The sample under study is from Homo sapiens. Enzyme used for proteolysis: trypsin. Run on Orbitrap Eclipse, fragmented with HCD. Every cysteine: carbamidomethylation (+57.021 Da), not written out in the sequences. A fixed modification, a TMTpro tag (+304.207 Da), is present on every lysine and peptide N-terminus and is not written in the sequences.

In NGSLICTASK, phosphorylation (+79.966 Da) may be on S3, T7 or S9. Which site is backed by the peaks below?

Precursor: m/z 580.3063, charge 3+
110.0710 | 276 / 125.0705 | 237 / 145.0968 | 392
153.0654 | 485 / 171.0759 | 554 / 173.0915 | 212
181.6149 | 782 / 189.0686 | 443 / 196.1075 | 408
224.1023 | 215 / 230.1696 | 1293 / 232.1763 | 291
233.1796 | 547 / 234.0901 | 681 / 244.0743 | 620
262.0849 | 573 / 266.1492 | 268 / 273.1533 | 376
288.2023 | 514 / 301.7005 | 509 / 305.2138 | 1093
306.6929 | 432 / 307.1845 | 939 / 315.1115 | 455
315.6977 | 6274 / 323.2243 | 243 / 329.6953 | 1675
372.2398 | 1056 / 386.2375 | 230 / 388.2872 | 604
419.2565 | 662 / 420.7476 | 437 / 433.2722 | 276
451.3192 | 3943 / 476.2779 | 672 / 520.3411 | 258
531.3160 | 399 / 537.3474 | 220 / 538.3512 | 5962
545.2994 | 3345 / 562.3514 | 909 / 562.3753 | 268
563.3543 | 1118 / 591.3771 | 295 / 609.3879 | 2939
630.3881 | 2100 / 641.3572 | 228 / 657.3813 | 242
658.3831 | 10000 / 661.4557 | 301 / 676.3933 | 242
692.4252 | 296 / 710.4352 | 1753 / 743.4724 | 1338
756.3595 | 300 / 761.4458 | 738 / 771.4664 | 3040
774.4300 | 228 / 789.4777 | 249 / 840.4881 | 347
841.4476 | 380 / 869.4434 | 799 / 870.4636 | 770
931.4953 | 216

The modification must be on S3, not on T7, to fit y4 at 710.4352, b5 at 869.4434 and y5 at 870.4636. Localization to S3 is in line with y2 at 538.3512, y3 at 609.3879 and y4 at 710.4352; localization to S9 is not. Modified at S3: NGS[Phospho]LICTASK.

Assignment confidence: 0.99
Ions assigned:
y1 451.32
y2 538.35
y3 609.39
y4 710.44
y5 870.46
b1 419.26
b2 476.28
b4 756.36
b5 869.44
y2-H2O 520.34
y3-H2O 591.38
y4-H2O 692.43
b3-H3PO4 545.30
b4-H3PO4 658.38
b5-H3PO4 771.47
b6-H3PO4 931.50
a5 841.45
int TA-CO 145.10
int TA 173.09
int CT-CO 234.09
int CT-H2O 244.07
int CT 262.08
cleaved tag 305.21